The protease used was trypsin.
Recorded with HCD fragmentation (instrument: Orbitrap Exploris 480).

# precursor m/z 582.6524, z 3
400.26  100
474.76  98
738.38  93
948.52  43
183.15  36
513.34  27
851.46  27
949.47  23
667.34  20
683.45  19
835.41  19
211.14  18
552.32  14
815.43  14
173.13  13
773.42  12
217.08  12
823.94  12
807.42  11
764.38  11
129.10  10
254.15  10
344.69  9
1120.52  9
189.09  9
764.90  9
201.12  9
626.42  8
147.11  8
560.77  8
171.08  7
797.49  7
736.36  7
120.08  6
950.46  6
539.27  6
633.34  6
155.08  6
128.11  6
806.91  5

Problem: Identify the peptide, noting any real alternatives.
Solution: VTFREMANNGLIPGVK
Reliability: 0.99

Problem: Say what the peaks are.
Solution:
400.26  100 y4
474.76  98 ?
738.38  93 ?
948.52  43 ?
183.15  36 IP-CO internal
513.34  27 y5
851.46  27 ?
949.47  23 ?
667.34  20 ?
683.45  19 y7
835.41  19 b7
211.14  18 IP internal
552.32  14 ?
815.43  14 y15-NH3++
173.13  13 a2
773.42  12 y14++
217.08  12 ?
823.94  12 y15++
807.42  11 a7
764.38  11 b6
129.10  10 y1-H2O
254.15  10 PGV internal
344.69  9 ?
1120.52  9 b10
189.09  9 ?
764.90  9 y14-NH3++
201.12  9 b2
626.42  8 y6
147.11  8 y1
560.77  8 b10++
171.08  7 ?
797.49  7 y8
736.36  7 ?
120.08  6 imm(F)
950.46  6 ?
539.27  6 ?
633.34  6 b5
155.08  6 PG internal
128.11  6 ?
806.91  5 ?

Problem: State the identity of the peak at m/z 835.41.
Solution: The peak at m/z 835.41 comes from b7, that is, the first 7 residues (VTFREMA), charge 1+.

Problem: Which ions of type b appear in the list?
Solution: b2, b5, b6, b7 and b10.

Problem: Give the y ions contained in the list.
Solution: y1, y4, y5, y6, y7, y8, y14 and y15.

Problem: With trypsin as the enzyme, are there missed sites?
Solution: 1, on the C-terminal side of R4.